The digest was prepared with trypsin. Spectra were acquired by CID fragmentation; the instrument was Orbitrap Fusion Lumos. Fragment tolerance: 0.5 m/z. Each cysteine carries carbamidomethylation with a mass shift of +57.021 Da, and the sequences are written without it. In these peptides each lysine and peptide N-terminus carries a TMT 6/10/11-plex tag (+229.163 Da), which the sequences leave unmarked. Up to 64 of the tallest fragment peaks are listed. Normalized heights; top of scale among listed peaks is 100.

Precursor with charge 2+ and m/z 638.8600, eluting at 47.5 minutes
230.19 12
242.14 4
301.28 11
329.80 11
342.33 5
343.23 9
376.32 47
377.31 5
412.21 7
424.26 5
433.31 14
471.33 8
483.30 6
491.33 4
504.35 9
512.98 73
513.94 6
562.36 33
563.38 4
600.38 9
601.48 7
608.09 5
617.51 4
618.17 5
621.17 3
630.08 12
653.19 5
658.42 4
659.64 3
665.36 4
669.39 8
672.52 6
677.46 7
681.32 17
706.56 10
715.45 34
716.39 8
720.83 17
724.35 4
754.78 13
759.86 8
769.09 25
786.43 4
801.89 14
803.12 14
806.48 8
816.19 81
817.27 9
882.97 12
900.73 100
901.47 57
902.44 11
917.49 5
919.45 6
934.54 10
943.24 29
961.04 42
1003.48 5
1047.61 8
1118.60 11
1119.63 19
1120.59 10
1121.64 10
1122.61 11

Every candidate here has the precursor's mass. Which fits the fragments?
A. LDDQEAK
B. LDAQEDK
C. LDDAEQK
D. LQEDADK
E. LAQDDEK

Option: D; peptide: LQEDADK.

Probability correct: 99%
Peak assignments: 901.47 -> b6 | 376.32 -> y1 | 715.45 -> b4 | 562.36 -> y3 | 630.08 -> p-H2O 2+ | 902.44 -> b6 isotope | 934.54 -> y6 | 343.23 -> b1 | 600.38 -> b3 | 716.39 -> b4 isotope | 471.33 -> b2 | 806.48 -> y5 | 677.46 -> y4 | 917.49 -> y6-NH3 | 377.31 -> y1 isotope | 563.38 -> y3 isotope | 786.43 -> b5 | 491.33 -> y2